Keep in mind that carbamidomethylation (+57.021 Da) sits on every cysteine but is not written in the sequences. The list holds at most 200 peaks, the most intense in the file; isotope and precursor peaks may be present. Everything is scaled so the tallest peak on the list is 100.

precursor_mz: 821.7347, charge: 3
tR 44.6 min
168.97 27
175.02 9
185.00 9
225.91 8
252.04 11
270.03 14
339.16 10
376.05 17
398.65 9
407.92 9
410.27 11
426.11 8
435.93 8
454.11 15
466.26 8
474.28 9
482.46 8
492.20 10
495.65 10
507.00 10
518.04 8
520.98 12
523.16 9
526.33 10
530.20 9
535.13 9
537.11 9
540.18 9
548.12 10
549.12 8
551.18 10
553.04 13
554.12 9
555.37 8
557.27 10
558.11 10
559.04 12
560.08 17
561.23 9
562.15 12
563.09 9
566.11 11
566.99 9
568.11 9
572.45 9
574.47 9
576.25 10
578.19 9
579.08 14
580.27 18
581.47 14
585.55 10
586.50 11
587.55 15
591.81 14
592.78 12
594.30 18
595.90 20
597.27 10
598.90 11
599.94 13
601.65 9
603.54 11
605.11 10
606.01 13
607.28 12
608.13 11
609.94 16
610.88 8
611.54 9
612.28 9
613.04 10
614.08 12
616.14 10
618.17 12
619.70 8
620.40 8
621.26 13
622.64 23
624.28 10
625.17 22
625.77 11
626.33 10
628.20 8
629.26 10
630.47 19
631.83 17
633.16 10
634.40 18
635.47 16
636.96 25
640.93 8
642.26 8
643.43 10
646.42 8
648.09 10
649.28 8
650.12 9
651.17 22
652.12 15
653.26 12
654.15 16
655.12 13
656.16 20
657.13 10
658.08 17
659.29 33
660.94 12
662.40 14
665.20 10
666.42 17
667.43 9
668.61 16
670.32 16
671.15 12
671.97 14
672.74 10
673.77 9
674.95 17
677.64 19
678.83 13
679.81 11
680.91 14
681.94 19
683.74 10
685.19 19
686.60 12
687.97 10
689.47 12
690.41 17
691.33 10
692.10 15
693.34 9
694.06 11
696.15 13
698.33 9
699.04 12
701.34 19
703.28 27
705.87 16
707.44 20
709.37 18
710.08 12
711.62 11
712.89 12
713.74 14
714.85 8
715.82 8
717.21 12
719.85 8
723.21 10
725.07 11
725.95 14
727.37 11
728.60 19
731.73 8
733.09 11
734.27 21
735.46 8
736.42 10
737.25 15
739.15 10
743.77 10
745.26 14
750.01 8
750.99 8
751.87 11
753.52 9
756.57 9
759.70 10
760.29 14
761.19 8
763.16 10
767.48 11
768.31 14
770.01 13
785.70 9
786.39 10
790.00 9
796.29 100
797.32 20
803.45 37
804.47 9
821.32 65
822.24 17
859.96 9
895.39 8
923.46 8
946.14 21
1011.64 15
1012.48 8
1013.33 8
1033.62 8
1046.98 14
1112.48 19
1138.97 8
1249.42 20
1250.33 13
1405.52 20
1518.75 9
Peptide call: PATTTTTASLIGVHGSGDPHADNSR, near certain, 99%
PTMs: none | Theoretical neutral mass: 2462.1786 Da | Matched intensity: 15% | Bond coverage: 13 of 24 | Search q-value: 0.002 | Observed mass: 2462.182 Da
What each peak is:
m/z 796.29: y7
m/z 168.97: b2
m/z 703.28: y14 2+
m/z 1405.52: y14
m/z 797.32: y7 M+1
m/z 1249.42: y12
m/z 1112.48: y11
m/z 376.05: y3
m/z 674.95: y13 2+
m/z 454.11: b5-H2O
m/z 745.26: b8
m/z 270.03: b3
m/z 1046.98: y21 2+
m/z 1250.33: y12 M+1
m/z 562.15: y5
m/z 252.04: b3-H2O
m/z 859.96: y17 2+
m/z 175.02: y1
m/z 895.39: y18 2+

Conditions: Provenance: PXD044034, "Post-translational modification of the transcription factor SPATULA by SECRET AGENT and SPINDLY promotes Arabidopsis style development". The sample was obtained from Arabidopsis thaliana. Experimental condition: material: inflorescence. The proteins had been digested by trypsin. MS/MS on Orbitrap Fusion, fragmentation by HCD. Fragments were measured at unit resolution, so match them within 0.5 m/z.